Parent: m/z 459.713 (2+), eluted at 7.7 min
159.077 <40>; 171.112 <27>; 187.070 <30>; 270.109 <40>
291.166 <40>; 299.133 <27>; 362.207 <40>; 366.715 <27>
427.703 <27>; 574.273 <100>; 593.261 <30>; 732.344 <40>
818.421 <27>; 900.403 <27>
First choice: ADASPDAGSK
Chance of being right: 90%
Not ruled out: none in contention
Theoretical neutral mass: 917.4090 Da
Share of listed intensity explained: 56%
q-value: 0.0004
Peak labels:
mz,ion
291.166,y3 +GSK
362.207,y4 +A
574.273,y6 +PD
732.344,y8 +AS
187.070,b2 +AD
159.077,a2

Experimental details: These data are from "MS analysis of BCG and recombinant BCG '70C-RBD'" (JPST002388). Sample details: organism: Mycobacterium bovis BCG; medium: Sauton medium; extract: SDS-PAGE gel band, in-gel trypsin digest. The peptides come from proteins digested with trypsin. Source instrument: TripleTOF 5600.